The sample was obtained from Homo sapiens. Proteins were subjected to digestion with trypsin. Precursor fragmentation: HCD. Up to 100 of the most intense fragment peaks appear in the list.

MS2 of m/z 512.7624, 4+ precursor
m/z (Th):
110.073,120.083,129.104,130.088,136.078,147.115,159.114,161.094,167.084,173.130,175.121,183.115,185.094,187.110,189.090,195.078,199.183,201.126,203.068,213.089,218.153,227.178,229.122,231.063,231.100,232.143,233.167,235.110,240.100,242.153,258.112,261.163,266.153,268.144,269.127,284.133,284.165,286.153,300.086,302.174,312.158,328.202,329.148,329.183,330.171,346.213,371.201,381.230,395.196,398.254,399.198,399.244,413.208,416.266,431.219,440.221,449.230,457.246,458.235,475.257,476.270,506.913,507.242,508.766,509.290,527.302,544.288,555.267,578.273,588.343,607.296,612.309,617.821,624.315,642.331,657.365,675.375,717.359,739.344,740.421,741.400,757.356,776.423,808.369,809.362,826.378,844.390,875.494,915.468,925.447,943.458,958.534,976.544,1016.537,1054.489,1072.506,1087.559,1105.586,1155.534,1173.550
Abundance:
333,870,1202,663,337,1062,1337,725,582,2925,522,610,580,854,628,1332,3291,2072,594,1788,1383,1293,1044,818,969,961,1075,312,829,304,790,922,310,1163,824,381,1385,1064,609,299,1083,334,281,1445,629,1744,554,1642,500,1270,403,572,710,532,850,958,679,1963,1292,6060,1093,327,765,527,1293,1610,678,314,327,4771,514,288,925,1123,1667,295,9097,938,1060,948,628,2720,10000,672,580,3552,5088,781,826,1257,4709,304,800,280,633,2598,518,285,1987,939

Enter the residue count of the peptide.
The peptide is 18 residues long.

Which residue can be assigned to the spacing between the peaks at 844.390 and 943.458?
The step is 99.068; valine (V) has residue mass 99.068 and matches it.

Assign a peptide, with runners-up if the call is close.
ERLQDDSVETVTSIEQAK
Match confidence: 0.99
Competing matches: none in contention

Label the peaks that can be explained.
- 129.104: y1-H2O
- 130.088: y1-NH3
- 147.115: y1
- 159.114: int(SV-CO)
- 161.094: int(TS-CO)
- 187.110: int(SV)
- 189.090: int(TS)
- 201.126: y2-NH3
- 203.068: int(DS)
- 213.089: int(ET-H2O)
- 218.153: y2
- 229.122: int(VE)
- 231.063: int(DD)
- 231.100: int(ET)
- 240.100: int(EQ-H2O)
- 242.153: int(LQ)
- 258.112: int(EQ)
- 268.144: b2-H2O
- 269.127: b2-NH3
- 284.165: int(TVT-H2O)
- 286.153: b2
- 302.174: int(TVT)
- 312.158: int(VET-H2O)
- 328.202: y3-H2O
- 329.148: int(EQA)
- 329.183: y3-NH3
- 330.171: int(VET)
- 346.213: y3
- 381.230: b3-H2O
- 398.254: int(RLQ)
- 399.244: b3
- 413.208: y15++++
- 431.219: int(ETVT)
- 457.246: y4-H2O
- 458.235: y4-NH3
- 475.257: y4
- 509.290: b4-H2O
- 527.302: b4
- 544.288: y10-H2O++
- 578.273: b10-H2O++
- 588.343: y5
- 624.315: b5-H2O
- 642.331: b5
- 657.365: y6-H2O
- 675.375: y6
- 739.344: b6-H2O
- 757.356: b6
- 776.423: y7
- 826.378: b7-H2O
- 844.390: b7
- 875.494: y8
- 915.468: a8
- 925.447: b8-H2O
- 943.458: b8
- 958.534: y9-H2O
- 976.544: y9
- 1054.489: b9-H2O
- 1072.506: b9
- 1105.586: y10
- 1155.534: b10-H2O
- 1173.550: b10